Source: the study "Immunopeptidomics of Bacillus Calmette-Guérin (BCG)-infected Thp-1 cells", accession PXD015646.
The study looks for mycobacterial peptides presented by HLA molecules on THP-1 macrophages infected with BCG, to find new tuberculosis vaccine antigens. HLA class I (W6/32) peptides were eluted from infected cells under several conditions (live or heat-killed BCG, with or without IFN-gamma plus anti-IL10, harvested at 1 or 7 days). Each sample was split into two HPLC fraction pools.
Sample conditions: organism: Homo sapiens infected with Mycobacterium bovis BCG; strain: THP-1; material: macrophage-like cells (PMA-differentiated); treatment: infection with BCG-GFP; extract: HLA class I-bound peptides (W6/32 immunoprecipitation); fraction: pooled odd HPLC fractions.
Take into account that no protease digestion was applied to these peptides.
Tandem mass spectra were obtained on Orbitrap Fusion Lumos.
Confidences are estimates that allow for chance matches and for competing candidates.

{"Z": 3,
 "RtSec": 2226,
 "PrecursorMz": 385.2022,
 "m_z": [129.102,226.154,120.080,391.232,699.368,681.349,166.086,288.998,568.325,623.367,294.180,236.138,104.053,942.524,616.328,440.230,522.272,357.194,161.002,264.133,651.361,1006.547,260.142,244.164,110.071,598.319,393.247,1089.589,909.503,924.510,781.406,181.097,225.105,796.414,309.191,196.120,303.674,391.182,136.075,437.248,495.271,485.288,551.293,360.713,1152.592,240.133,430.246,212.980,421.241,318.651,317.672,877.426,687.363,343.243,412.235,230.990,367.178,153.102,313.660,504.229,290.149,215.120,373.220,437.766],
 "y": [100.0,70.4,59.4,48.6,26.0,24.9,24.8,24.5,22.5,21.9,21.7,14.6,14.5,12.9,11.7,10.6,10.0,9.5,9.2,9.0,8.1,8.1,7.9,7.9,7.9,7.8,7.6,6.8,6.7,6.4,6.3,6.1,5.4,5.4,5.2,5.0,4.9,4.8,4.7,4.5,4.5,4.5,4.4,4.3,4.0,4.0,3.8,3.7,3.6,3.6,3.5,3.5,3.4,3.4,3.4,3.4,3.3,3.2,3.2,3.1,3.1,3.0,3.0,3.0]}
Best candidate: M(ox)PKMKMPKF
ID confidence: high
PTMs: oxidation on M1
Molecular formula: C52H88N12O11S3
Bond coverage: 8 of 8
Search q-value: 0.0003
Neutral mass: 1152.585 Da
Order taken from the database: none
Matched peaks: F immonium = 120.080, y3 = 391.232, b6-CH4SO = 699.368, y1 = 166.086, b5-CH4SO = 568.325, y2 = 294.180, M immonium = 104.053, int PKMKM = 616.328, b4-CH4SO = 440.230, y4 = 522.272, int PKM = 357.194, y8 = 1006.547, y7 = 909.503, b8-CH4SO = 924.510, y6 = 781.406, b2-CH4SO = 181.097, b7-CH4SO = 796.414, b3-CH4SO = 309.191, y3²⁺ = 196.120, int MKM = 391.182, y8-NH3²⁺ = 495.271, int PKMK = 485.288, b4 = 504.229, y3-H2O = 373.220